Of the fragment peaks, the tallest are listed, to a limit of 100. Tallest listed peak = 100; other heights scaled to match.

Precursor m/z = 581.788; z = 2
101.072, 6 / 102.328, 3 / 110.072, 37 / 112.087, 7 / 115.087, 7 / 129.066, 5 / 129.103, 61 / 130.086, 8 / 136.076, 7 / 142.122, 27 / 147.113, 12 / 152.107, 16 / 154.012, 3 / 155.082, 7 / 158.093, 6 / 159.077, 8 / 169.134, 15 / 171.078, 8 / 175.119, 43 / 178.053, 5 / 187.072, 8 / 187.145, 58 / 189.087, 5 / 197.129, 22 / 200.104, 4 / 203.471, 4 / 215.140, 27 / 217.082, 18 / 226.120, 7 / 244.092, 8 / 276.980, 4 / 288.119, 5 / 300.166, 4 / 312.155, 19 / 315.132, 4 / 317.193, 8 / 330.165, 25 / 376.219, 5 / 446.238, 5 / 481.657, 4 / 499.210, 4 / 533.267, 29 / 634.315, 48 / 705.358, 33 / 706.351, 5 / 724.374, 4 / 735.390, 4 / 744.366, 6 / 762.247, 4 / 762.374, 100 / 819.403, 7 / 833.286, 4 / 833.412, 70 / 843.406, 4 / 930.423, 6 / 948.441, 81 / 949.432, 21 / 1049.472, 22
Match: LTDAGATSEAAR [0.99]
Molecular formula: C46H79N15O20
Calculated mass: 1161.5626 Da
Explained intensity: 71%
Cleavages seen: 10 of 11
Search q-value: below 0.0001
Protein match: Cap binding protein (NCU04187, Q1K7E2)
Protein positions: 614-625
Species: Neurospora crassa
Assignments: 101.072 int. AG-CO, 112.087 imm. R-NH3, 129.066 int. AG, 158.093 y1-NH3, 159.077 int. DA-CO, 171.078 int. TS-H2O, 175.119 y1, 187.072 int. DA, 187.145 a2, 189.087 int. TS, 197.129 b2-H2O, 200.104 int. AGA, 215.140 b2, 217.082 int. TD, 244.092 int. DAG, 288.119 int. TDA, 300.166 y3-NH3, 312.155 b3-H2O, 315.132 int. DAGA, 317.193 y3, 330.165 b3, 446.238 y4, 533.267 y5, 634.315 y6, 705.358 y7, 744.366 y8-H2O, 762.374 y8, 833.412 y9, 930.423 y10-H2O, 948.441 y10, 1049.472 y11

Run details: Biological source: Neurospora crassa. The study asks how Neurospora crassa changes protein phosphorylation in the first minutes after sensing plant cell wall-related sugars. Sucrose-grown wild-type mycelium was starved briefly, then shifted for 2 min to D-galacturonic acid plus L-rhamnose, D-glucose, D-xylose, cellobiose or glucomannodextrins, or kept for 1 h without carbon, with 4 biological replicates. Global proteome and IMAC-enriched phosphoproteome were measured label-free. Digestion: trypsin. Note that the instrument was Q Exactive.